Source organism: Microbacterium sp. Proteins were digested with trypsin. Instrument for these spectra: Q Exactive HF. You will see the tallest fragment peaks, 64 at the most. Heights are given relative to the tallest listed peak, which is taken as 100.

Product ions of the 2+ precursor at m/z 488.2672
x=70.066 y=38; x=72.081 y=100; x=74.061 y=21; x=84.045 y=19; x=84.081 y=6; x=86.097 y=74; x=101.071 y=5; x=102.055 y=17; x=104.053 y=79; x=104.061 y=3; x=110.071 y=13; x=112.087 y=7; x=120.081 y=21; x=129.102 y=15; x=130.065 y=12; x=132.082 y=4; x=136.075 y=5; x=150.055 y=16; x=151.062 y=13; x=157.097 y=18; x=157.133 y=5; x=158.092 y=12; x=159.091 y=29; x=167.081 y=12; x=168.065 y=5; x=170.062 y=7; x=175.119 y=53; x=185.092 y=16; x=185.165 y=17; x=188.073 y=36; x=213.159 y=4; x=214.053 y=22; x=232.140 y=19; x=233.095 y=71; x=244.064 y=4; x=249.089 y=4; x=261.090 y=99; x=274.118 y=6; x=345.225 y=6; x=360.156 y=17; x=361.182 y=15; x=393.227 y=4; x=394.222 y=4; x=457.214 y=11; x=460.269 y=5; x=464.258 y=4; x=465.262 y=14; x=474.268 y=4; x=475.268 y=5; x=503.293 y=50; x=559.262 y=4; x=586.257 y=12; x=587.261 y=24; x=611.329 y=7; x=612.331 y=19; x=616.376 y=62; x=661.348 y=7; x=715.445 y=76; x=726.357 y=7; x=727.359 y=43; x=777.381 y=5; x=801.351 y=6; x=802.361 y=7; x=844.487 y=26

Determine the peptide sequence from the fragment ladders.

Charge 2+ and m/z 488.2672 put the neutral mass of the precursor at 974.520 Da.

y ladder, read from the C-terminal end, beginning with water plus a proton (19.018):
y1 175.119: +156.101 = R
y(n) 503.293: +328.174 = residues not identified by this step
y(n) 616.376: +113.083 = L/I
y(n) 715.445: +99.069 = V
y(n) 844.487: +129.042 = E
Remainder from the last y ion to MH+: 131.04 = M

In the b series, reading runs from the N-terminus and begins at a proton (1.007):
b2 261.090: +260.083 = possibly E + M
b3 360.156: +99.066 = V

Putting the steps together: MEVL<gap 328.174>R. This is not a full sequence. Read L as L or I.

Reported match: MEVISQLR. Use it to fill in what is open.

Gap 328.174 -> SQL (328.175)
Calculated mass 974.522 Da; observed 974.520 Da.

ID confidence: confident
What each peak is: {"72.081": "imm. V", "84.045": "imm. E-H2O", "86.097": "imm. L/I", "101.071": "imm. Q", "102.055": "imm. E", "104.053": "imm. M", "112.087": "imm. R-NH3", "158.092": "y1-NH3+", "175.119": "y1+", "185.165": "int. VI-CO", "213.159": "int. VI", "233.095": "a2+", "261.090": "b2+", "360.156": "b3+", "503.293": "y4+", "616.376": "y5+", "715.445": "y6+", "844.487": "y7+"}
Likely interfering peptide: RGENEVDWIEGR [z=3] - y2+ 232.140, y3+ 361.182, b4+ 457.214, y4+ 474.268, b5+ 586.257